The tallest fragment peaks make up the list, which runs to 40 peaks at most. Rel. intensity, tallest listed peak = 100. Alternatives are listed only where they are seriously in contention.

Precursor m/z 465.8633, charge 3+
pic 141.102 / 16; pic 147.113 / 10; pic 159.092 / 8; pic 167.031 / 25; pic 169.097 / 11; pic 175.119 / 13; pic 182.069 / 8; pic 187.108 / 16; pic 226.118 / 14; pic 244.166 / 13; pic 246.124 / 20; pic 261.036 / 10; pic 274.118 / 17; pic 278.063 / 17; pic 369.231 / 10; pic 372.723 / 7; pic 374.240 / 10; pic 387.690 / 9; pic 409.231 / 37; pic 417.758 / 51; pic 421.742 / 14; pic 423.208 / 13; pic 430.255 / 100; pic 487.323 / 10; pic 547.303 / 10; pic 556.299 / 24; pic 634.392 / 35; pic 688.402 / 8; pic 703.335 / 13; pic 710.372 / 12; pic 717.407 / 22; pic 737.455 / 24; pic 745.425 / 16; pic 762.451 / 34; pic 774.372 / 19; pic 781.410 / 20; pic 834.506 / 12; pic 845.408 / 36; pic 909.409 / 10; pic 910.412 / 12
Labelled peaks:
159.092	W immonium
175.119	y(1)
261.036	b(2)-NH3
278.063	b(2)
387.690	y(6)++
409.231	y(3)
423.208	y(7)++
556.299	y(4)
703.335	y(5)
710.372	y(6)-CH4SO
774.372	y(6)
781.410	y(7)-CH4SO
845.408	y(7)
Best match: C(mmts)QSWAAM(ox)FPHR
Posterior probability: 99%
Mods: methylthio (MMTS) blocking on C1 and oxidation on M7
Molecular formula: C60H86N18O15S3
Error: -0.1 ppm
Bonds covered: 7 of 10
From protein: Plasminogen (Plg, P20918)
Another precursor seems to contribute: APQFINLK (2+), giving y(1) 147.113, b(2) 169.097, y(3) 374.240, y(4) 487.323, y(5) 634.392, y(6) 762.451

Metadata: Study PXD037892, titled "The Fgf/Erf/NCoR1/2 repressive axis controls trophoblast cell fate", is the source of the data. The sample is from Mus musculus. Conditions of this sample: strain: TSGFP trophoblast stem cell line; material: trophoblast stem cells; genotype: Tbl1x-3xFlag overexpression; treatment: PD0325901; dose: 3 µM; extract: anti-FLAG co-immunoprecipitation of nuclear extract, on-bead digest; method: Orbitrap Fusion Lumos. Protease for the digest: trypsin. Fragmentation type: HCD.